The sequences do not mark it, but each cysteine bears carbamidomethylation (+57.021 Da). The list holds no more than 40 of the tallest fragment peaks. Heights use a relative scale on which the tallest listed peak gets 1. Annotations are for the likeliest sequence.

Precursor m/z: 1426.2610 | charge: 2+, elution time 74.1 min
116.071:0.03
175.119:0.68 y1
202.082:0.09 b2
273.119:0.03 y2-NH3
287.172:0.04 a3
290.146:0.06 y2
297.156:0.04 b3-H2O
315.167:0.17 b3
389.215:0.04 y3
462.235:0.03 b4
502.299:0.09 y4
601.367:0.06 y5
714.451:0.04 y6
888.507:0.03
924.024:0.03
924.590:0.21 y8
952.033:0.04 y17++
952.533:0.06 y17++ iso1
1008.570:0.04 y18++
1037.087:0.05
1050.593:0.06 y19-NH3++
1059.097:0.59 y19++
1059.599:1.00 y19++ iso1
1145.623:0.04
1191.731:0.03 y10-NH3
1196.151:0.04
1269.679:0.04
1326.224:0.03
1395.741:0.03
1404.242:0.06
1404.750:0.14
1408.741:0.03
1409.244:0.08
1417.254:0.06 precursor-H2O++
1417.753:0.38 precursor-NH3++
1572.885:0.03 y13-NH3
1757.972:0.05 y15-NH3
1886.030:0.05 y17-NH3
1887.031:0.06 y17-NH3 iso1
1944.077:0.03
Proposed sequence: NSLFTGDTLGAGQFSFQRPLLVLVDR
Match confidence: 99%
Error: +1.6 ppm
Explained intensity: 86%
From protein: Sec1 family domain-containing protein 1 (SCFD1, Q8WVM8)
Location: 238-263
Species: Homo sapiens

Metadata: Sample from Homo sapiens. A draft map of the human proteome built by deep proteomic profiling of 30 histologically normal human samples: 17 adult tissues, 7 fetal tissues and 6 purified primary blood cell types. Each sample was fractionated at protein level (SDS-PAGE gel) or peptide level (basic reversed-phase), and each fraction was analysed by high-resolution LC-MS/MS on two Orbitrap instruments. The proteins had been digested by trypsin. Which fragmentation method? HCD.